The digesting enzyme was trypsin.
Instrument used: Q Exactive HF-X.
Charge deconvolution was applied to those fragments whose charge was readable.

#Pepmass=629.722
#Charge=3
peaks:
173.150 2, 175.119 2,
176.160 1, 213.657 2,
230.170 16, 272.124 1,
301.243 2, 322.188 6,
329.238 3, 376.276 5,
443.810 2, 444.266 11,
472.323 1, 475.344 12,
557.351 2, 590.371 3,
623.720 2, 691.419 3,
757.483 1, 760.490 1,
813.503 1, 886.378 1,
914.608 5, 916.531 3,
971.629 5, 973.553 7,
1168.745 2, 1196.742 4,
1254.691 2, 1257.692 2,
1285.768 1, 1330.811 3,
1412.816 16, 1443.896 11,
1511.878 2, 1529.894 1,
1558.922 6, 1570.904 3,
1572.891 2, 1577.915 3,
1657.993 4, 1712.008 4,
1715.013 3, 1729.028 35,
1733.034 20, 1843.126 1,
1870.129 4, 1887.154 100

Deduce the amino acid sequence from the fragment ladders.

Precursor m/z 629.722 at 3+ works out to 1886.144 Da neutral mass.

y-ion series, C-terminus onward, starting at 19.018 (water plus a proton):
y1 376.276: +357.258 = K(+229.16)
y2 475.344: +99.068 = V
y3 590.371: +115.027 = D
y4 691.419: +101.048 = T
y6 916.531: +225.112 = maybe P + Q; order not shown
y7 973.553: +57.022 = G
y8 1330.811: +357.258 = K(+229.16)
y9 1443.896: +113.085 = L/I
y10 1558.922: +115.026 = D
Step from the final y ion to the whole peptide (MH+): 328.23 = V with the terminal +229.16

b series read N-terminus first; origin at a proton (1.007):
b1 329.238: +328.231 = V with the terminal +229.16
b2 444.266: +115.028 = D
b3 557.351: +113.085 = L/I
b4 914.608: +357.257 = K(+229.16)
b5 971.629: +57.021 = G
b7 1196.742: +225.113 = maybe P + Q; order not shown
b9 1412.816: +216.074 = maybe D + T, or E + S; order not shown
b10 1511.878: +99.062 = V
Last b ion to whole peptide (MH+, less water): 357.26 = K(+229.16)

The steps fix [TMT6plex]-VDLK[TMT6plex]G[225.113 Da]TDVK[TMT6plex], where a mass stands for residues that they leave open. L stands for leucine or isoleucine, which have the same mass.

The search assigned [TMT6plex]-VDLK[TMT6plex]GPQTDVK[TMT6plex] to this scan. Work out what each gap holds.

The gap of 225.113 is PQ, calculated 225.111.
Whole peptide: calculated 1886.145 Da, measured 1886.144.

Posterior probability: 99%
Annotation:
intact tag: 230.170
a1: 301.243
b1: 329.238
y1: 376.276
b2: 444.266
y2: 475.344
b3: 557.351
y3: 590.371
prec-H2O 3+: 623.720
y4: 691.419
b4: 914.608
y6: 916.531
b5: 971.629
y7: 973.553
a7: 1168.745
b7: 1196.742
y8: 1330.811
b9: 1412.816
y9: 1443.896
b10: 1511.878
y10: 1558.922
prec: 1887.154